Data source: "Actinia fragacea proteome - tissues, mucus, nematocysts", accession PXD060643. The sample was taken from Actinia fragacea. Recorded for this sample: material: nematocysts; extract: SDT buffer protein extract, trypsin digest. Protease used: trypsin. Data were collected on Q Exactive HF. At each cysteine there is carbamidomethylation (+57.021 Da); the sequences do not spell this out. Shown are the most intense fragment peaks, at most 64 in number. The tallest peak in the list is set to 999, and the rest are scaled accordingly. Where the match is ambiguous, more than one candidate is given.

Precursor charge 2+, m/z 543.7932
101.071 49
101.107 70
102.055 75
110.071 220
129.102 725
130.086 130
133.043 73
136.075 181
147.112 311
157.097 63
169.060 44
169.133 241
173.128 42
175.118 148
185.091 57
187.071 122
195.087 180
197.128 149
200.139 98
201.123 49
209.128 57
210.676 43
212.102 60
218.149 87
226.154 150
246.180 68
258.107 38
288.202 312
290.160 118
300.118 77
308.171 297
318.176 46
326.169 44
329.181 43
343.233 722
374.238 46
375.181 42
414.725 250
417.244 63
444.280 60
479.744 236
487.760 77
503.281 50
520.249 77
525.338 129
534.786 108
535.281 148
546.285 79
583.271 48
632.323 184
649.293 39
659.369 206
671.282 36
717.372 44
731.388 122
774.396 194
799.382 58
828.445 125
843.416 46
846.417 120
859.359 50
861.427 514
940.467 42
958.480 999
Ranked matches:
  KPSDIEEIR (99%)
Modifications: none; Theoretical neutral mass: 1085.5717 Da; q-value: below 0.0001; Stretches of unproven order: none
Fragment ions:
101.071 49 unknown
101.107 70 a1
102.055 75 E immonium
110.071 220 unknown
129.102 725 unknown
130.086 130 unknown
133.043 73 unknown
136.075 181 unknown
147.112 311 unknown
157.097 63 unknown
169.060 44 unknown
169.133 241 unknown
173.128 42 unknown
175.118 148 y1
185.091 57 unknown
187.071 122 unknown
195.087 180 unknown
197.128 149 unknown
200.139 98 unknown
201.123 49 unknown
209.128 57 b2-NH3
210.676 43 unknown
212.102 60 unknown
218.149 87 unknown
226.154 150 b2
246.180 68 unknown
258.107 38 unknown
288.202 312 y2
290.160 118 unknown
300.118 77 int(PSD)
308.171 297 unknown
318.176 46 unknown
326.169 44 unknown
329.181 43 unknown
343.233 722 unknown
374.238 46 unknown
375.181 42 unknown
414.725 250 unknown
417.244 63 y3
444.280 60 unknown
479.744 236 y8²⁺
487.760 77 unknown
503.281 50 unknown
520.249 77 unknown
525.338 129 unknown
534.786 108 precursor-H2O²⁺
535.281 148 precursor-NH3²⁺
546.285 79 y4
583.271 48 unknown
632.323 184 unknown
649.293 39 unknown
659.369 206 y5
671.282 36 int(PSDIEE)
717.372 44 unknown
731.388 122 unknown
774.396 194 y6
799.382 58 b7
828.445 125 unknown
843.416 46 y7-H2O
846.417 120 unknown
859.359 50 unknown
861.427 514 y7
940.467 42 y8-H2O
958.480 999 y8